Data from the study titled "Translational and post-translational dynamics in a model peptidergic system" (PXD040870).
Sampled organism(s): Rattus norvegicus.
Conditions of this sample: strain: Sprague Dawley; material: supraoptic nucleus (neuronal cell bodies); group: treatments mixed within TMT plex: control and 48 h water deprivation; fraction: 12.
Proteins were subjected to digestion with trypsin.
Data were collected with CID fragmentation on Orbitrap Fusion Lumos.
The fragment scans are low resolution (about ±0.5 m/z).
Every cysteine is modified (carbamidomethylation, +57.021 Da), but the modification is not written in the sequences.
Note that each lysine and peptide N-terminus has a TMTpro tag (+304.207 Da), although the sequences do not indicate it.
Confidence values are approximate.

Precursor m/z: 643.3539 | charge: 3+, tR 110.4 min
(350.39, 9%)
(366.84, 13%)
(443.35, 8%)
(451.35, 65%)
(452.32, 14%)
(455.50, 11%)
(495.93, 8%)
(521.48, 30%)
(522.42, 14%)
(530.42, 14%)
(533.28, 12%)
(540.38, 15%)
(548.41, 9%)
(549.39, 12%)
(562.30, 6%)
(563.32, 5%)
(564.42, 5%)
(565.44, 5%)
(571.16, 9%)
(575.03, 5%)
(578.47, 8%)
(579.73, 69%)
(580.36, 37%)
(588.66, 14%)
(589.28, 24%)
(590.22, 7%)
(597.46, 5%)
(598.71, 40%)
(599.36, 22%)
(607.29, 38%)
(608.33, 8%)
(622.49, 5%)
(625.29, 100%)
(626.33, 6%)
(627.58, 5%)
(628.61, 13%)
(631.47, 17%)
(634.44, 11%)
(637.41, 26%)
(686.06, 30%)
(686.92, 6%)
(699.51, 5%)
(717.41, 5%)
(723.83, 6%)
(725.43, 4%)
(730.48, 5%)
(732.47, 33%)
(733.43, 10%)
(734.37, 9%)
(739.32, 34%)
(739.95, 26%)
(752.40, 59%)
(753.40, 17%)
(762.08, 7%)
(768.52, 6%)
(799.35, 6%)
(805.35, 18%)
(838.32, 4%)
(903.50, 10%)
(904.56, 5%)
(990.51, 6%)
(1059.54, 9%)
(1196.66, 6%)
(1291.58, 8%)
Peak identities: {"579.73": "b8-H2O++", "451.35": "y1+", "752.40": "y3+", "739.32": "b10++", "637.41": "y2+", "589.28": "b8++", "753.40": "y3+ isotope", "530.42": "b7-H2O++", "533.28": "b2+", "903.50": "b5+", "1059.54": "b7-H2O+", "1291.58": "b9+", "495.93": "b6++", "443.35": "b5-H2O++", "990.51": "b6+", "597.46": "y7-H2O++", "699.51": "b4-H2O+", "717.41": "b4+", "730.48": "b10-H2O++", "904.56": "b5+ isotope"}
Proposed sequence: DLPSWSSVDWK
Reliability: secure, 99%
PTMs: only the fixed ones | Calculated monoisotopic mass: 1927.0337 Da | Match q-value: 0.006 | Taxon: Rattus norvegicus | Precursor neutral mass: 1927.040 Da